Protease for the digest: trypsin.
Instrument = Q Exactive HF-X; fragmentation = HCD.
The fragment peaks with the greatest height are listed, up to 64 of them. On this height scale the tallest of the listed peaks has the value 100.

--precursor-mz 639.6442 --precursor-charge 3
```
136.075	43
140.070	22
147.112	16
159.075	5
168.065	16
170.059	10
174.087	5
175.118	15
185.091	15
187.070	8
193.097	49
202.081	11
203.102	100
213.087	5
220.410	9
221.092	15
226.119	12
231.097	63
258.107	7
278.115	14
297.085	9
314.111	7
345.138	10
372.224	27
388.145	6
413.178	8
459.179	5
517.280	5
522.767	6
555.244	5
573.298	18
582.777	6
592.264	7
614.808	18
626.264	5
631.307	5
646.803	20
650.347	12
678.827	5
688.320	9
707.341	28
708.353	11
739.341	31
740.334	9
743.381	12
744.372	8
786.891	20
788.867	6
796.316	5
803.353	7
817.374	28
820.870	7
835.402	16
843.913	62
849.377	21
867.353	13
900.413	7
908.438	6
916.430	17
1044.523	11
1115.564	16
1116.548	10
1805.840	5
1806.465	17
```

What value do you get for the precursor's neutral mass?
(m/z − 1.00728) × 3 = 1915.911 Da.

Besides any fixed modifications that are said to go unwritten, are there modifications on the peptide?
Nope.

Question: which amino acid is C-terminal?
K = lysine.

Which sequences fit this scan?
TENSGEALAKVEDSNPQK (confident, 99%)

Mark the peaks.
147.112 -> y1; 159.075 -> internal-GE-CO; 174.087 -> internal-NS-CO; 187.070 -> internal-GE; 202.081 -> internal-NS; 203.102 -> a2; 213.087 -> b2-H2O; 226.119 -> internal-PQ; 231.097 -> b2; 258.107 -> internal-GEA; 345.138 -> b3; 372.224 -> y3; 388.145 -> internal-ENSG; 522.767 -> y9++; 573.298 -> y5; 650.347 -> y12++; 688.320 -> y6; 743.381 -> y14++; 786.891 -> y15++; 817.374 -> y7; 835.402 -> y16-NH3++; 843.913 -> y16++; 908.438 -> y17++; 916.430 -> y8; 1044.523 -> y9; 1115.564 -> y10

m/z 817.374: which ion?
You are looking at y7 at m/z 817.374, which corresponds to the last 7 residues (EDSNPQK), charge 1+.

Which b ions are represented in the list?
b2 and b3.

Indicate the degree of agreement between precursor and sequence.
-0.8 ppm, based on a calculated m/z of 639.6447.

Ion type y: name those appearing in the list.
y1, y3, y5, y6, y7, y8, y9, y10, y12, y14, y15, y16 and y17.